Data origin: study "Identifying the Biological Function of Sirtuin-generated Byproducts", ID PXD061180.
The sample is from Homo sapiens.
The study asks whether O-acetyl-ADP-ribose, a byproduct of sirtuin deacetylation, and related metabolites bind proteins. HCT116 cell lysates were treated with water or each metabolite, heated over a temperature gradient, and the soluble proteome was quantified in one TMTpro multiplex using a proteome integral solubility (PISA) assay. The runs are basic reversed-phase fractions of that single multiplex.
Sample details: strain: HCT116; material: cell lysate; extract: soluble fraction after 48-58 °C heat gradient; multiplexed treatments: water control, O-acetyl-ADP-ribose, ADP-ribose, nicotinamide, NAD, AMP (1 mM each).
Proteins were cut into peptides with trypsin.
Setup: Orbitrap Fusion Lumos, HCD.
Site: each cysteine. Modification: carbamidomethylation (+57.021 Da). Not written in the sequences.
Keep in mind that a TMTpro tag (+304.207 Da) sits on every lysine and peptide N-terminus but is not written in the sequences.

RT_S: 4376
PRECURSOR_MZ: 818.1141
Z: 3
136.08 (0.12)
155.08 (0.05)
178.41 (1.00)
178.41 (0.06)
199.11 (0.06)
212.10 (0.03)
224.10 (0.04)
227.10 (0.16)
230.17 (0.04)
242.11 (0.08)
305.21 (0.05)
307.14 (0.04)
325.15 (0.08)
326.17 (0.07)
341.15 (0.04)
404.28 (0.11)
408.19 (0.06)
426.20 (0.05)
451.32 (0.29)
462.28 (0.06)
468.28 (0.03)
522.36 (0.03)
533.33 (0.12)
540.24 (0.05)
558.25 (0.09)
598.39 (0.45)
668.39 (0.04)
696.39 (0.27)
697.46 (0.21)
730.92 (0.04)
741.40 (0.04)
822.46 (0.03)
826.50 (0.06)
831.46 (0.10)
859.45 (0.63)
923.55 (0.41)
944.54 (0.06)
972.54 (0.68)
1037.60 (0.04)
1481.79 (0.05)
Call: VEYYIPGSTTNPEVFK
Assignment confidence: near certain
Modifications: only the fixed ones
Elemental formula: C102[13C]14H176N20[15N]4O33
Calculated monoisotopic mass: 2451.3183 Da
Precursor error: +0.9 ppm
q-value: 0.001
Species: Homo sapiens
Observed mass: 2451.320 Da
Marked peaks: Imm-Y (136.08) | int(PG) (155.08) | int(PE-28) (199.11) | int(NP) (212.10) | int(PGS-18) (224.10) | int(PE) (227.10) | int(PGS) (242.11) | whole tag (305.21) | int(PEV) (326.17) | int(NPE) (341.15) | b1 (404.28) | y1 (451.32) | y5^2 (462.28) | b2 (533.33) | int(PGSTTN) (558.25) | y2 (598.39) | a3 (668.39) | b3 (696.39) | y3 (697.46) | y4 (826.50) | a4 (831.46) | b4 (859.45) | y5 (923.55) | a5 (944.54) | b5 (972.54) | y6 (1037.60)